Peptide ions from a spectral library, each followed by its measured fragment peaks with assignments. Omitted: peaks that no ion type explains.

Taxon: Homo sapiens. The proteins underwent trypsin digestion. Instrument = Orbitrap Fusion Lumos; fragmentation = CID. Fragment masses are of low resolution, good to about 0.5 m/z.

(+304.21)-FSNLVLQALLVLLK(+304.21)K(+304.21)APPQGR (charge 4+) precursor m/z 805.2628
'889.4','100' [b16+++]|'865.6','78' [b5+]|'1021.4','78' [y13++]|'554.4','54' [y5+]|
'908.4','49' [y11++]|'964.9','46' [y12++]|'589.4','39' [b8++]|'766.5','32' [b4+]|
'1057.0','31' [y14++]|'1121.0','23' [y15++]|'1177.6','23' [y16++ or b8+]|'866.6','22' [b5+ isotope]|
'858.5','19' [y10++]|'555.4','18' [y5+ isotope]|'433.5','17' [b5++]|'745.5','16' [y8++]|
'653.5','16' [b3+]|'625.5','15' [y6+]|'1057.7','14' [y7+]|'702.8','14' [b10++]|
'767.5','13' [b4+ isotope]|'978.6','11' [b6+]|'1081.5','10' [b14++]|'1058.6','7' [y7+ isotope]|
'979.7','7' [b6+ isotope]|'529.6','7' [y7++]|'654.5','7' [b3+ isotope]|'626.4','6' [y6+ isotope]
Certainty: confident, 99%

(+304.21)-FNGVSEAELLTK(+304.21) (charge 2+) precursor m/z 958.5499
'949.8','100' [parent-H2O++]|'451.3','59' [y1+]|'1251.7','51' [b9+]|'1194.7','50' [y8+]|
'1364.7','46' [b10+]|'938.6','46' [b6+]|'552.4','44' [y2+]|'1138.6','40' [b8+]|
'722.5','35' [b4+]|'665.5','32' [y3+]|'778.6','31' [y4+]|'1009.6','29' [b7+]|
'452.3','29' [b1+]|'1464.8','28' [y11+]|'1465.8','27' [b11+]|'1365.8','24' [b10+ isotope]|
'907.6','24' [y5+]|'978.6','23' [y6+]|'1252.7','22' [b9+ isotope]|'1139.5','22' [b8+ isotope]|
'1195.7','19' [y8+ isotope]|'1350.8','18' [y10+]|'1107.7','17' [y7+]
Certainty: confident, 99%

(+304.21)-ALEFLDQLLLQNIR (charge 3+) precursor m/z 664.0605
'617.9','100' [b8++]|'530.4','93' [y4+]|'643.5','92' [y5+]|'561.7','82' [b7++]|
'440.1','74' [b5++]|'402.4','64' [y3+]|'756.5','62' [y6+]|'674.5','57' [b9++]|
'644.5','51' [y5+ isotope]|'852.4','47' [b12++]|'531.4','40' [y4+ isotope]|'765.5','32' [b4+]|
'730.9','31' [b10++]|'497.3','22' [b6++]|'878.5','21' [b5+]|'766.5','20' [b4+ isotope]|
'403.4','19' [y3+ isotope]|'288.3','19' [y2+]|'626.4','14' [y5-NH3+]|'869.6','12' [y7+]|
'1121.6','10' [b7+]|'513.3','10' [y4-NH3+]|'489.3','9' [b2+]|'376.3','8' [b1+]|
'739.5','8' [y6-NH3+]|'627.4','7' [y5-NH3+ isotope]
Certainty: confident, 99%